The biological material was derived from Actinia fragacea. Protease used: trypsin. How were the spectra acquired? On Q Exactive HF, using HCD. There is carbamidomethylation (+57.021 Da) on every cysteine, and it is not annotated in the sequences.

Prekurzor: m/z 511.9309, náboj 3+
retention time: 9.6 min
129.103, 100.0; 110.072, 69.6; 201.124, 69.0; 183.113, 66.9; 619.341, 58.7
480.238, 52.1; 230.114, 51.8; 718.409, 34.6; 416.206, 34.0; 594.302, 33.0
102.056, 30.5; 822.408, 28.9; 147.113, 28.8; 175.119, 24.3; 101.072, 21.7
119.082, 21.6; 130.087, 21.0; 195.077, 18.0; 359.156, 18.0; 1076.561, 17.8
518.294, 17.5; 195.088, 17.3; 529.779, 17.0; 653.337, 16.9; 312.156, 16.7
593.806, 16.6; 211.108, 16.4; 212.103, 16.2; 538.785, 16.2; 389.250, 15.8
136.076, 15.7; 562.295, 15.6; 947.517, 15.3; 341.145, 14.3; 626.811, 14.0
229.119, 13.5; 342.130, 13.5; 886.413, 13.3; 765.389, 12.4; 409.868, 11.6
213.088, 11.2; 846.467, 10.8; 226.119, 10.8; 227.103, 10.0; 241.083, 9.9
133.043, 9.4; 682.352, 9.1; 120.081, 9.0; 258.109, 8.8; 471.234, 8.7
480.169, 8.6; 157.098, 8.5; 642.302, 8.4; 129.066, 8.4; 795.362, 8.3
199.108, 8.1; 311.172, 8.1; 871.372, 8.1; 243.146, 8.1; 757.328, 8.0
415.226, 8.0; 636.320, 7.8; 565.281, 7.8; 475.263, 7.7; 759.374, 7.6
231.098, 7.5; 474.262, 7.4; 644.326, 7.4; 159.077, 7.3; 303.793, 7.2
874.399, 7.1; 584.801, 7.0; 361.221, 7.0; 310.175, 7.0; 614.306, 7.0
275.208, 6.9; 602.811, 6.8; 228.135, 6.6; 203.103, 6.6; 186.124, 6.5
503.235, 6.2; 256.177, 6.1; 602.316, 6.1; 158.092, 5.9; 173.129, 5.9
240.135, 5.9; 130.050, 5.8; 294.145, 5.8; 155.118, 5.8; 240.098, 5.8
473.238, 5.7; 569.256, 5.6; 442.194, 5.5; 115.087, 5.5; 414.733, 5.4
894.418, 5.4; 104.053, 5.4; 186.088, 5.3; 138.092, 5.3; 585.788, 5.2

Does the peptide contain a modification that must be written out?
No reportable modification.

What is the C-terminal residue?
Lysine, symbol K.

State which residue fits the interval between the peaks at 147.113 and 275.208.
Peak-to-peak difference 128.095; matches lysine (K), residue mass 128.095.

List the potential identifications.
EVTQETQVTENKK
Estimated confidence: high, 99%

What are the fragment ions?
147.113 y1
275.208 y2
389.250 y3
518.294 y4
619.341 y5
310.175 y5(2+)
718.409 y6
846.467 y7
947.517 y8
474.262 y8(2+)
1076.561 y9
538.785 y9(2+)
602.811 y10(2+)
653.337 y11(2+)
229.119 b2
129.103 y1-H2O
130.087 y1-NH3
602.316 y5-NH3
414.733 y7-H2O(2+)
415.226 y7-NH3(2+)
529.779 y9-H2O(2+)
593.806 y10-H2O(2+)
594.302 y10-NH3(2+)
644.326 y11-H2O(2+)
211.108 b2-H2O
312.156 b3-H2O
569.256 b5-H2O
102.056 a1
201.124 a2
341.145 int(TQE-H2O)
359.156 int(TQE)
473.238 int(TENK)
101.072 imm Q

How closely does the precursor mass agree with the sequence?
Using the theoretical m/z of 511.9300, one obtains an error of +1.7 ppm.

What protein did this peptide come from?
Alpha-adducin-like (LOC116296815, A0A6P8HWJ8, Actinia tenebrosa), residues 524 to 536.